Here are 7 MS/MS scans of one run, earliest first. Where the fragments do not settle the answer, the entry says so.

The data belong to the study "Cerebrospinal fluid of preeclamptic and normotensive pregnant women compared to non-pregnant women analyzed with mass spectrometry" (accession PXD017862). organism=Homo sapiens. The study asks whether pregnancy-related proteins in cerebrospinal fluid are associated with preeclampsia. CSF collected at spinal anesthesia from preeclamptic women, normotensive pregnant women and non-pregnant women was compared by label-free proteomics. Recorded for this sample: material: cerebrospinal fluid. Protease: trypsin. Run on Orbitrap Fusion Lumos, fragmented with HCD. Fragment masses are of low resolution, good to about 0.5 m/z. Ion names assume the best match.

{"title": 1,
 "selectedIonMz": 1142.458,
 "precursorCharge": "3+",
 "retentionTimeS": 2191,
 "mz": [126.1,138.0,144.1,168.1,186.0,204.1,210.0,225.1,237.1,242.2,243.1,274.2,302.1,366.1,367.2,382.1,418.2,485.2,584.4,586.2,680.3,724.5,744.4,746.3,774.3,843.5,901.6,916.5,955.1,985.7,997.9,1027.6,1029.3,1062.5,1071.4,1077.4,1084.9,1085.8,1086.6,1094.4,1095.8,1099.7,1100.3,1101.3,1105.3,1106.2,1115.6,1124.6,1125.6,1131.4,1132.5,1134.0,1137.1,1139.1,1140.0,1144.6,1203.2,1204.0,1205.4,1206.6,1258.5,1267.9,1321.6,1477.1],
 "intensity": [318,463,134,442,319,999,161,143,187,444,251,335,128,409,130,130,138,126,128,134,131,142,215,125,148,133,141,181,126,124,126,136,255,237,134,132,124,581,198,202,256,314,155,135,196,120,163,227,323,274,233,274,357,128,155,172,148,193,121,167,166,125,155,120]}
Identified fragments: 168.1 = y2(2+) +C(cam)R; 586.2 = y4 +HN; 744.4 = y6 +GT; 916.5 = y8 +TA; 1205.4 = y10 +EC(cam); 1094.4 = y18(2+); 242.2 = b2 +IQ; 746.3 = b7-18; 225.1 = b2-17 or y3(2+)
Leading candidate: IQC(cam)AAGYEQSEHN(deam)VC(cam)QDIDEC(cam)TAGTHNC(cam)R via the M+1 peak
Confidence in the match: 30%
Could also be: IQC(cam)AAGYEQ(deam)SEHNVC(cam)Q(deam)DIDEC(cam)TAGTHNC(cam)R (prob. 20%); IQC(cam)AAGYEQ(deam)SEHN(deam)VC(cam)QDIDEC(cam)TAGTHNC(cam)R (prob. 10%); IQC(cam)AAGYEQSEHN(deam)VC(cam)Q(deam)DIDEC(cam)TAGTHNC(cam)R (prob. 10%)
Precursor neutral mass: 3424.352 Da (M+1 peak)

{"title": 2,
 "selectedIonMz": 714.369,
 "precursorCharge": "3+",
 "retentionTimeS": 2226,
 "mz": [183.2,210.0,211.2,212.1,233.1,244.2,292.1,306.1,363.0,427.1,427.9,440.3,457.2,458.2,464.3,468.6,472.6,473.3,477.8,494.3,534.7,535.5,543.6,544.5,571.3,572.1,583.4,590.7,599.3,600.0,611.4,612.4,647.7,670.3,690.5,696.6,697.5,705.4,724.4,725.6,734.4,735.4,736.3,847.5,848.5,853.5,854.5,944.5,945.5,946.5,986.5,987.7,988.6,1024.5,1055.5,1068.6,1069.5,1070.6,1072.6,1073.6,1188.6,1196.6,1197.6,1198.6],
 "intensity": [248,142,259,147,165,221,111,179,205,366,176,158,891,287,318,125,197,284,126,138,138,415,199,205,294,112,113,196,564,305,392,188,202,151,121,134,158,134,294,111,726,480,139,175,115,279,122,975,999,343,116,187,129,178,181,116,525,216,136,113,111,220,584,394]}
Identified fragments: 457.2 = y4; 571.3 = y5 +N; 734.4 = y6 +Y; 847.5 = y7 +I; 944.5 = y8 +P; 1072.6 = y9 +Q; 464.3 = b4; 611.4 = b5 +F; 306.1 = b5(2+); 724.4 = b6 +L; 853.5 = b7 +Q(deam); 477.8 = b8(2+) +T; 1069.5 = b9 +D; 535.5 = b9(2+); 1197.6 = b10 +Q; 599.3 = b10(2+); 1055.5 = y9-17; 583.4 = a5; 458.2 = y4 iso1; 572.1 = y5 iso1; 612.4 = b5 iso1; 725.6 = b6 iso1; 848.5 = y7 iso1; 854.5 = b7 iso1; 1070.6 = b9 iso1; 1073.6 = y9 iso1; 1198.6 = b10 iso1
Leading candidate: RGHLFLQ(deam)TDQPIYNPGQR
Confidence in the match: 90%
Could also be: RGHLFLQTDQ(deam)PIYNPGQR (prob. 5%)
PTMs: deamidation on Q7
Theoretical neutral mass: 2140.0814 Da
Cleavages seen: 11 of 17
Precursor neutral mass: 2140.085 Da

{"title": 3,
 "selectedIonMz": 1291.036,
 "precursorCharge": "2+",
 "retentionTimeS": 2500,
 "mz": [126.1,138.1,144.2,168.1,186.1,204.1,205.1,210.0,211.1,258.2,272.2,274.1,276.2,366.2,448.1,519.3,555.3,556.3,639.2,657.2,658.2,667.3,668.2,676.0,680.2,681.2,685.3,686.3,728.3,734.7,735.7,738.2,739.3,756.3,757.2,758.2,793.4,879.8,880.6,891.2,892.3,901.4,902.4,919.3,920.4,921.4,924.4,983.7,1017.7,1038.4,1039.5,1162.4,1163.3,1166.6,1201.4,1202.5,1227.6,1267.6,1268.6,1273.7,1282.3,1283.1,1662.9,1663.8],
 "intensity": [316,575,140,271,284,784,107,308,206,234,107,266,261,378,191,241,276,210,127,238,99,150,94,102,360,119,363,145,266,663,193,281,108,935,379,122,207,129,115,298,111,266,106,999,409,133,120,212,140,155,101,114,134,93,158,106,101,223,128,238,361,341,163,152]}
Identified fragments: no ion series assigned
Leading candidate: no peptide assigned
Precursor neutral mass: 2580.057 Da

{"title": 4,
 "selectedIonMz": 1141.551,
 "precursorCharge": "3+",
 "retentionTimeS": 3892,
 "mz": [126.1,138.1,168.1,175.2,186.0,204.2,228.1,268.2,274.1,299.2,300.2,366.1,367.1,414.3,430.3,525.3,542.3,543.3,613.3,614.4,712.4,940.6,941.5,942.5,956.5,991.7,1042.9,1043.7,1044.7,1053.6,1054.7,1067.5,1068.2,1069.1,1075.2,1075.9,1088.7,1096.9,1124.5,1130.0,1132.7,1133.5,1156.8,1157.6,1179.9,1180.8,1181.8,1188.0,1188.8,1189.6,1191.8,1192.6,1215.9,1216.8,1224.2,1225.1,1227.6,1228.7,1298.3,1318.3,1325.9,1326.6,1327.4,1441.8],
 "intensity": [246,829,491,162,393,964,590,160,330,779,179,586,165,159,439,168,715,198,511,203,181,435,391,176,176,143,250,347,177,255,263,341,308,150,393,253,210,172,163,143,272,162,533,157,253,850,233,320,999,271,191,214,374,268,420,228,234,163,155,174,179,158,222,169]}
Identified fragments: 175.2 = y1 +R; 274.1 = y2 +V; 542.3 = y5 +PGN; 613.3 = y6 +A; 712.4 = y7 +V; 940.6 = y9 +PM; 1053.6 = y10 +L; 1075.2 = y21(2+); 1188.0 = y23(2+) +PE; 1325.9 = y26(2+) +GFA; 228.1 = b2 +VQ; 299.2 = b3 +A; 525.3 = y5-17; 1441.8 = y14 or b14; 543.3 = y5 iso1; 614.4 = y6 iso1
Leading candidate: VQALNDMGFAPEPAVVM(ox)GHSGEDLPMVAPGNVR via the M+1 peak
Confidence in the match: 85%
PTMs: oxidation on M17
Theoretical neutral mass: 3420.6265 Da
Cleavages seen: 12 of 32
Protein match: Neuronal cell adhesion molecule (NRCAM, Q92823)
Organism: Homo sapiens
Precursor neutral mass: 3421.631 Da (M+1 peak)

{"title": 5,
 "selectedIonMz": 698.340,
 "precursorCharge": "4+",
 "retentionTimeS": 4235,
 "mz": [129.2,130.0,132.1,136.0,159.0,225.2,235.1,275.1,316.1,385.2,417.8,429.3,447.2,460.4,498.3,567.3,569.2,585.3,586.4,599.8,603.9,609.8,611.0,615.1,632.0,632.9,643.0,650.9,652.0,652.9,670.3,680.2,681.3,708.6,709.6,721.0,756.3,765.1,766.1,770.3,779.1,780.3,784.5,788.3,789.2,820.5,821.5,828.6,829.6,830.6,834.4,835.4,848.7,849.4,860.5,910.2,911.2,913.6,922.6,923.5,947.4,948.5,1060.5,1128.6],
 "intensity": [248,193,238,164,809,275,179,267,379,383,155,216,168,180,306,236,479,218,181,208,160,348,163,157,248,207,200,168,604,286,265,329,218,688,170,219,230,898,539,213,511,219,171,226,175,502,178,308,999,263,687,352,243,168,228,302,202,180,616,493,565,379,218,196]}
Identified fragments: 447.2 = y4; 860.5 = y7 +EHF; 1060.5 = y9 +AQ(deam); 652.0 = y11(2+) +NQ; 708.6 = y12(2+) +L; 765.1 = y13(2+) +L; 829.6 = y14(2+) +E; 922.6 = y15(2+) +W; 235.1 = b2 +SM(ox); 834.4 = b8; 417.8 = b8(2+); 947.4 = b9 +I; 567.3 = b10(2+) +W; 632.0 = b11(2+) +E; 129.2 = y1-18; 429.3 = y4-18; 913.6 = y15-18(2+); 159.0 = imm W; 835.4 = b8 iso1; 948.5 = b9 iso1
Leading candidate: SM(ox)GGKEDLIWELLNQAQ(deam)EHFGKDK
Confidence in the match: 75%
Could also be: SM(ox)GGKEDLIWELLNQ(deam)AQEHFGKDK (prob. 10%); SM(ox)GGKEDLIWELLN(deam)QAQEHFGKDK (prob. 10%)
Protein match: Serotransferrin (TF, P02787)
Organism: Homo sapiens
Precursor neutral mass: 2789.331 Da

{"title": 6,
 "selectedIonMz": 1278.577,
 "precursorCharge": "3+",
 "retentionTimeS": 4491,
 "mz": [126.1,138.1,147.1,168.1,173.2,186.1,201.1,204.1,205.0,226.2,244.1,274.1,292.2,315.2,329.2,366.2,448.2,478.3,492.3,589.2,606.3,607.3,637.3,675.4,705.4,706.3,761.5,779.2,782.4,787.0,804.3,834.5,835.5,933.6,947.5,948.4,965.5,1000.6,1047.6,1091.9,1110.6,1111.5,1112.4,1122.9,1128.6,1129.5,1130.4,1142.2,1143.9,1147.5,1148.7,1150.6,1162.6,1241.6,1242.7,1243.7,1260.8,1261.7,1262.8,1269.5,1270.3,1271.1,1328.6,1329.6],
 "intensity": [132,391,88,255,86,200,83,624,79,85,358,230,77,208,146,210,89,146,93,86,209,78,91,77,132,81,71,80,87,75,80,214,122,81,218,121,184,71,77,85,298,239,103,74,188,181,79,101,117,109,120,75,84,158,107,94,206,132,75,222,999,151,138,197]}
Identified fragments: 147.1 = y1 +K; 244.1 = y2 +P; 315.2 = y3 +A; 478.3 = y4 +Y; 606.3 = y5 +Q; 705.4 = y6 +V; 834.5 = y7 +E; 947.5 = y8 +L; 1110.6 = y9 +Y; 1241.6 = y10 +M; 1328.6 = y11 +S; 201.1 = b2 +SI; 329.2 = b3 +Q; 492.3 = b4 +Y; 779.2 = b7 +TDA; 965.5 = b9 +GE; 1128.6 = b10 +Y; 226.2 = y2-18; 761.5 = b7-18; 173.2 = a2; 607.3 = y5 iso1; 835.5 = y7 iso1; 1242.7 = y10 iso1
Leading candidate: SIQYTDAGEYIC(cam)TASNTIGQ(deam)DSQSMYLEVQYAPK via the M+1 peak
Confidence in the match: 50%
Could also be: SIQYTDAGEYIC(cam)TASNTIGQDSQ(deam)SMYLEVQYAPK via the M+1 peak (prob. 35%)
Protein match: Neural cell adhesion molecule 1 (NCAM1, P13591)
Organism: Homo sapiens
Precursor neutral mass: 3832.709 Da (M+1 peak)

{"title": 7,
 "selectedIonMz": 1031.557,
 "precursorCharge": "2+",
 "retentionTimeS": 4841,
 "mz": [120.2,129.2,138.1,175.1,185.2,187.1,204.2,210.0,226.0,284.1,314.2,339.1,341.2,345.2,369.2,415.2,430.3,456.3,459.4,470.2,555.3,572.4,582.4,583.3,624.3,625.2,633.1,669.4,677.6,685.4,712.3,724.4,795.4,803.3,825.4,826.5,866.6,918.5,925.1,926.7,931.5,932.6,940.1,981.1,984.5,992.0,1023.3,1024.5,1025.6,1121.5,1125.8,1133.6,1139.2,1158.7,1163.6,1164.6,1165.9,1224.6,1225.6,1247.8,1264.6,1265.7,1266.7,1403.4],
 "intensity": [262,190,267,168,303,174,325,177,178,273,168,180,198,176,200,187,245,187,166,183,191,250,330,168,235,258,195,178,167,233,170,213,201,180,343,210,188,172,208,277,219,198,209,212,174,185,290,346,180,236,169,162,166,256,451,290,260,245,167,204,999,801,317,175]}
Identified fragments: 625.2 = y4; 825.4 = y6 +SI; 926.7 = y7 +T; 1264.6 = y10 +PQI; 633.1 = y10(2+); 185.2 = b2 +LA; 572.4 = b6; 685.4 = b7 +L; 129.2 = y1-18; 341.2 = b4-18; 555.3 = b6-17; 430.3 = a5; 826.5 = y6 iso1; 1265.7 = y10 iso1
Leading candidate: LAACVNLIPQITSIYEWK
Confidence in the match: 99%
PTMs: none
Theoretical neutral mass: 2061.0969 Da
Cleavages seen: 7 of 17
Protein match: Protein CutA (CUTA, O60888)
Organism: Homo sapiens
Precursor neutral mass: 2061.099 Da